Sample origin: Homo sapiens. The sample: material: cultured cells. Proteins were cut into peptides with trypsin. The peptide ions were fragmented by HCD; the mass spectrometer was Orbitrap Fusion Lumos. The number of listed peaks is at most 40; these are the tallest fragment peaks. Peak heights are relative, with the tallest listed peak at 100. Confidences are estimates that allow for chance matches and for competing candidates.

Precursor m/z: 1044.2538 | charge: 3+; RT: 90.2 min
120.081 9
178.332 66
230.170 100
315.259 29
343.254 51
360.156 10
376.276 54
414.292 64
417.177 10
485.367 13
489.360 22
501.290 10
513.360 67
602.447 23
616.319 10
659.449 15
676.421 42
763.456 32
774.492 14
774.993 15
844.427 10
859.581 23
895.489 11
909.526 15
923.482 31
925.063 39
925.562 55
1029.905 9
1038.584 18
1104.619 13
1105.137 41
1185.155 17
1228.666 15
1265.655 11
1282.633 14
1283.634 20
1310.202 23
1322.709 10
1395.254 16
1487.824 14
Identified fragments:
whole tag: 230.170
b3: 513.360
b2: 414.292
y13^2+ M+1: 925.562
y1: 376.276
b1: 343.254
b4: 676.421
y13^2+: 925.063
b5: 763.456
b6: 923.482
a1: 315.259
y3: 602.447
y6: 859.581
y2: 489.360
b9 M+1: 1283.634
p-NH3^3+: 1038.584
y10^2+ M+1: 774.993
y8^2+: 659.449
b9: 1282.633
y10^2+: 774.492
a3: 485.367
a6: 895.489
int(PFD): 360.156
int(PFDG): 417.177
imm F: 120.081
What it could be:
1. [TMT6plex]-IAVYSC[Carbamidomethyl]PFDGMITETK[TMT6plex]GTVLIK[TMT6plex]	0.99
Elemental formula: C134[13C]12H239N28[15N]3O39S2
Mass error: -1.0 ppm
Share of listed intensity explained: 74%
Protein's organism: Homo sapiens